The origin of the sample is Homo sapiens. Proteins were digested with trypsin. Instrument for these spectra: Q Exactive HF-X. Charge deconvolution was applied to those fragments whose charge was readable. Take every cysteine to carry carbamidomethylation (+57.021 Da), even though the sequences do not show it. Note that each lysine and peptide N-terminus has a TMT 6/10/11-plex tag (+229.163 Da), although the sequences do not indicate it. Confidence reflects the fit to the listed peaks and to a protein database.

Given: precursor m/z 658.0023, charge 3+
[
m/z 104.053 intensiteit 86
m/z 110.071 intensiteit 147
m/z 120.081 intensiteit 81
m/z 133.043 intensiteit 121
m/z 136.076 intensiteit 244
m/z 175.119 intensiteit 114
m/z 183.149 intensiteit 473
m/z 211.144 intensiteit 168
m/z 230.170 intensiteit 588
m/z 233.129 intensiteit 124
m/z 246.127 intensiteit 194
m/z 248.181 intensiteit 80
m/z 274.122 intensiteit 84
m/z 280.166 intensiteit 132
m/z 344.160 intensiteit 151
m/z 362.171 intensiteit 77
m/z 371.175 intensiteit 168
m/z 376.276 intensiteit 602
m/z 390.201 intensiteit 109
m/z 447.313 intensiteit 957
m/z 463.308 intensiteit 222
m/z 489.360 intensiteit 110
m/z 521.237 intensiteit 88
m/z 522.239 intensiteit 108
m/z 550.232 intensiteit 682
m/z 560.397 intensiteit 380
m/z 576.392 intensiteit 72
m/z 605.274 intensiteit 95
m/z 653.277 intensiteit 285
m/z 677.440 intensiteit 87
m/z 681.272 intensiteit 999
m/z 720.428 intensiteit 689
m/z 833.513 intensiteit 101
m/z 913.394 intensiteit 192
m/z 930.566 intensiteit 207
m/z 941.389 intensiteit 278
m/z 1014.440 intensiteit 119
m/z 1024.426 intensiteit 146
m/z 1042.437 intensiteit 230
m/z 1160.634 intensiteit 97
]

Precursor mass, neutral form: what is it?
1970.985 Da. Working: subtract the proton mass 1.00728 from the m/z, then multiply by 3.

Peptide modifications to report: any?
No, nothing to report.

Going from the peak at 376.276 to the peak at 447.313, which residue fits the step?
The gap comes to 71.037. The residue that fits is alanine (A), residue mass 71.037.

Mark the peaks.
681.272 b3
447.313 y2
720.428 y4
550.232 b2
376.276 y1
230.170 intact tag
183.149 int. PI-CO
560.397 y3
653.277 a3
941.389 b5
136.076 immonium Y
1042.437 b6
930.566 y6
246.127 int. IC-CO
913.394 a5
211.144 int. PI
371.175 int. PIC
344.160 int. PYT-H2O
1024.426 b6-H2O
133.043 immonium C(cam)
1014.440 a6
390.201 b1
522.239 a2
833.513 y5
104.053 immonium M
274.122 int. IC
362.171 int. PYT

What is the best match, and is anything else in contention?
{"CCMPYTPICIAK": "99%"}

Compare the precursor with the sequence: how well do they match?
The computed m/z is 658.0025; the error is therefore -0.3 ppm.

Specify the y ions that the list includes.
y1, y2, y3, y4, y5 and y6.